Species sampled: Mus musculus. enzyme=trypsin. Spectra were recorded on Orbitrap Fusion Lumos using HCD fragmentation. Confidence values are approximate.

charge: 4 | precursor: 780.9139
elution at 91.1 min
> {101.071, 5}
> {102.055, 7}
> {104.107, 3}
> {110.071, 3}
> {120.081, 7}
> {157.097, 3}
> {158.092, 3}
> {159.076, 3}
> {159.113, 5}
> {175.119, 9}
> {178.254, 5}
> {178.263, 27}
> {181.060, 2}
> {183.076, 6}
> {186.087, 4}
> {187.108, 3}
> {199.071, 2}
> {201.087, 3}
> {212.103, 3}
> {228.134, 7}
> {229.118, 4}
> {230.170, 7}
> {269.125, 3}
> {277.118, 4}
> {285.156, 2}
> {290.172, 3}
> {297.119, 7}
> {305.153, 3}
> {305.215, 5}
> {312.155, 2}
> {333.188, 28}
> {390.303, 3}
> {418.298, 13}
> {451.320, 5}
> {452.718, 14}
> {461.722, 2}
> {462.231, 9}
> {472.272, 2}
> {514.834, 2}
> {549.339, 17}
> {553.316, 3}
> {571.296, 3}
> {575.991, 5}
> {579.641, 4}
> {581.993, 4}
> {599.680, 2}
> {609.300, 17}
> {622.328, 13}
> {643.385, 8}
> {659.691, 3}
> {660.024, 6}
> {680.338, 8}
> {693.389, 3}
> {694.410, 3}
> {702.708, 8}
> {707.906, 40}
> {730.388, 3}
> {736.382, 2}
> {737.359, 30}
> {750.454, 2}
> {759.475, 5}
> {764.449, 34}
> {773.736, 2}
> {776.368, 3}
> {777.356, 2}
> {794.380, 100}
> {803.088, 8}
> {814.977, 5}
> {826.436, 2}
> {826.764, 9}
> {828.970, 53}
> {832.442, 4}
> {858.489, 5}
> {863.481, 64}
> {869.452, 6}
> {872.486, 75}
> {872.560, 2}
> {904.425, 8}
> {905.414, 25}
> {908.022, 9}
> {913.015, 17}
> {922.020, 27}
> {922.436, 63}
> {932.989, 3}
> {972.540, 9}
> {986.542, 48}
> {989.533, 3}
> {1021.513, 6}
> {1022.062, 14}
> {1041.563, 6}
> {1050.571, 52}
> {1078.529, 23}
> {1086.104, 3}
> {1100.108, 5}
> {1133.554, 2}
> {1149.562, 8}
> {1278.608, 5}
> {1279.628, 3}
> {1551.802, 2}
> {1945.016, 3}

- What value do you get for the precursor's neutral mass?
  It comes to 3119.626 Da, via (m/z − 1.00728) × 4.

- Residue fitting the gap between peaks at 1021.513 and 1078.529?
  Subtraction gives 57.016, which matches the residue mass of glycine (G) (57.021).

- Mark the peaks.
  101.071 (immonium Q); 102.055 (immonium E); 120.081 (immonium F); 157.097 (internal-GV); 158.092 (y1-NH3); 159.076 (internal-GT); 159.113 (internal-SV-CO); 175.119 (y1); 183.076 (internal-EA-H2O); 186.087 (internal-QG); 187.108 (internal-SV); 201.087 (internal-EA); 228.134 (internal-VQ); 229.118 (internal-VE); 277.118 (internal-FE); 285.156 (internal-GVQ); 305.153 (y5++); 305.215 (intact tag); 333.188 (y3); 390.303 (a1); 418.298 (b1); 452.718 (y9-H2O++); 461.722 (y9++); 462.231 (y4); 514.834 (b6++); 549.339 (b2); 609.300 (y5); 643.385 (b8++); 680.338 (y6); 707.906 (b9++); 737.359 (y7); 759.475 (b4); 764.449 (b10++); 776.368 (y8-H2O); 777.356 (y8-NH3); 794.380 (y8); 828.970 (b11++); 863.481 (b12-H2O++); 872.486 (b12++); 872.560 (b5); 904.425 (y9-H2O); 905.414 (y9-NH3); 913.015 (b13-H2O++); 922.020 (b13++); 922.436 (y9); 986.542 (b14++); 1021.513 (y10); 1022.062 (b15++); 1041.563 (b16-H2O++); 1050.571 (b16++); 1078.529 (y11); 1100.108 (b17++); 1149.562 (y12); 1278.608 (y13)

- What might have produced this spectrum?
    [TMTpro]-LMPLLRQEELESVEAGVQGGAFEGTR | 99%

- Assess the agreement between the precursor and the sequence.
  m/z (calc) = 780.9134; error = +0.6 ppm.

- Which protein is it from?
  EH domain-containing protein 2 (Ehd2, Q8BH64), residues 393 to 418.

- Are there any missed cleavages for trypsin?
  Missed sites: 1, after R6.

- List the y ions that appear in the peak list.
  y1, y3, y4, y5, y6, y7, y8, y9, y10, y11, y12 and y13.